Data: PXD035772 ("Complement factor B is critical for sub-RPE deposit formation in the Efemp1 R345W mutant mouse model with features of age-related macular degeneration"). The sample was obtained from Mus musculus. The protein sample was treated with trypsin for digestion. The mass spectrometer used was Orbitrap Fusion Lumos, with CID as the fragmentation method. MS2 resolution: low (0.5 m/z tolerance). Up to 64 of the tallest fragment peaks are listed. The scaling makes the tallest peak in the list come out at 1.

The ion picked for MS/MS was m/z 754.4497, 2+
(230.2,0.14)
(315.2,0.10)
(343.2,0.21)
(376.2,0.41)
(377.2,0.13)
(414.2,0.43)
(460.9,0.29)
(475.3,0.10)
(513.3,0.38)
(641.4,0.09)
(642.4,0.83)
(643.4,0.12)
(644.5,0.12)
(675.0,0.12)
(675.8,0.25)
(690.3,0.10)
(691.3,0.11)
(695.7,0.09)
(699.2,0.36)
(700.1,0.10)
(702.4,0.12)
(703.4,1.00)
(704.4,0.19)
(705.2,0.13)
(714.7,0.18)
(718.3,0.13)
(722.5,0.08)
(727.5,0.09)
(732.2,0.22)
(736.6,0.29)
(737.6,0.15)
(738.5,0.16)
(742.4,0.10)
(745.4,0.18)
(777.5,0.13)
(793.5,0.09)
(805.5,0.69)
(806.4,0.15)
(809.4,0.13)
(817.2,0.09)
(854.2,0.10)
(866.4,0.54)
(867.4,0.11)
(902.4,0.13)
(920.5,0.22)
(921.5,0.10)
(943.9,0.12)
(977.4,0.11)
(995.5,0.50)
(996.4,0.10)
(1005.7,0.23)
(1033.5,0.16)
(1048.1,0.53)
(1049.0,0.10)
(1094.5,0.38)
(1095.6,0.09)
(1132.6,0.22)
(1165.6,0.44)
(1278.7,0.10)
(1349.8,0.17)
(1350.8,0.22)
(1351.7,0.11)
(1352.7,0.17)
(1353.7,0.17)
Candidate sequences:
  (+229.16)-LAVEYPMVK(+229.16) 99%
Modified residues: a TMT 6/10/11-plex tag on the N-terminus and a TMT 6/10/11-plex tag on K9
Error: -2.5 ppm
Explained intensity: 56%
Backbone bonds with an ion: 8 of 8
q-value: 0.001
Protein: Phosducin (Pdc, Q9QW08)
Species: Mus musculus
Ion assignments: 315.2 -> a(1), 343.2 -> b(1), 376.2 -> y(1), 377.2 -> y(1) iso1, 414.2 -> b(2), 475.3 -> y(2), 513.3 -> b(3), 642.4 -> b(4), 643.4 -> b(4) iso1, 703.4 -> y(4), 704.4 -> y(4) iso1, 745.4 -> prec-H2O^2+, 777.5 -> a(5), 805.5 -> b(5), 806.4 -> b(5) iso1, 866.4 -> y(5), 867.4 -> y(5) iso1, 902.4 -> b(6), 995.5 -> y(6), 996.4 -> y(6) iso1, 1033.5 -> b(7), 1094.5 -> y(7), 1095.6 -> y(7) iso1, 1132.6 -> b(8), 1165.6 -> y(8)